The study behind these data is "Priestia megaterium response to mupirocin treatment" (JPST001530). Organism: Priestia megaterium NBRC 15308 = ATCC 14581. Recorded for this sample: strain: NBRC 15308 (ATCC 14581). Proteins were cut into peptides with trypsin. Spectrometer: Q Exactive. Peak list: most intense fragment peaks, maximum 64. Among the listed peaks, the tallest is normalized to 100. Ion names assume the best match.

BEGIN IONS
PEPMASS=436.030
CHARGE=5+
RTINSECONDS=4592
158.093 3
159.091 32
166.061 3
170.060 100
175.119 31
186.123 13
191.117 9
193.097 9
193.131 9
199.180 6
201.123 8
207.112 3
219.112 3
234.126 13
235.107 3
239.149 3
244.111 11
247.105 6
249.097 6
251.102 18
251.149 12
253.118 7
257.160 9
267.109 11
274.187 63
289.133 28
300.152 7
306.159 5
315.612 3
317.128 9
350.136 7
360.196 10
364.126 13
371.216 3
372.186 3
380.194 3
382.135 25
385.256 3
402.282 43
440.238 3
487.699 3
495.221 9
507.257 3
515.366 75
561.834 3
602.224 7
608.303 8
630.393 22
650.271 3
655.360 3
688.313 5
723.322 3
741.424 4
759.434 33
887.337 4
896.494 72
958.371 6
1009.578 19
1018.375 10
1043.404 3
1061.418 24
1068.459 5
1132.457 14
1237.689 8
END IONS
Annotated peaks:
175.12  y1
274.19  y2
402.28  y3
515.37  y4
630.39  y5
759.43  y6
896.49  y7
1009.58  y8
561.83  y9++
1237.69  y10
158.09  y1-NH3
257.16  y2-NH3
385.26  y3-NH3
193.13  y3-NH3++
741.42  y6-H2O
371.22  y6-H2O++
440.24  y7-NH3++
688.31  b6-NH3
306.16  a2
186.12  GK internal
191.12  FA-CO internal
207.11  YA-CO internal
219.11  FA internal
235.11  YA internal
249.10  HE-H2O internal
251.15  LH internal
267.11  HE internal
350.14  DYA internal
364.13  HED-H2O internal
372.19  AGKD internal
380.19  LHE internal
382.14  HED internal
495.22  LHED internal
159.09  immonium W
Proposed sequence: WFAGKDYADLLHEDLKVR - 0.99
PTMs: none
Formula: C101H150N26O28
Theoretical neutral mass: 2175.1113 Da
Explained intensity: 63%
Bond coverage: 10 of 17
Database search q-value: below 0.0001
Source protein: Small ribosomal subunit protein uS3 (rpsC, A0A0B6AS60)
Position in protein: 22-39
Organism: Priestia megaterium
Measured neutral mass: 2175.114 Da
Order not fixed by the main ion series: W1-A8